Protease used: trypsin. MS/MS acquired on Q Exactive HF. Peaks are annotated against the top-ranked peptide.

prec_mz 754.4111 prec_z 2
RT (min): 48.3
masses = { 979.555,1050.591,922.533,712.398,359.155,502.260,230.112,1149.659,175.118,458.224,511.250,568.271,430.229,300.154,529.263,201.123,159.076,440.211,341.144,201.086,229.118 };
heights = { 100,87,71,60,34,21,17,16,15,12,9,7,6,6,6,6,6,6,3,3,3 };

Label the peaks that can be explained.
175.12: y1 | 502.26: y4 | 712.40: y6 | 922.53: y8 | 979.56: y9 | 1050.59: y10 | 1149.66: y11 | 159.08: b2 | 230.11: b3 | 359.16: b4 | 458.22: b5 | 529.26: b6 | 341.14: b4-H2O | 440.21: b5-H2O | 511.25: b6-H2O | 568.27: b7-H2O | 430.23: a5 | 201.09: int(AE) | 201.12: int(EV-CO) | 229.12: int(EV) | 300.15: int(AEV)

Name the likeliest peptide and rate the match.
#1 TGAEVAGPIPLPTER (firm, 99%)

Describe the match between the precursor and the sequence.
theoretical_mz=754.4094; error=+2.3 ppm.

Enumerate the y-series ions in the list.
y1, y4, y6, y8, y9, y10 and y11.

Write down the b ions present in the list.
b2, b3, b4, b5 and b6.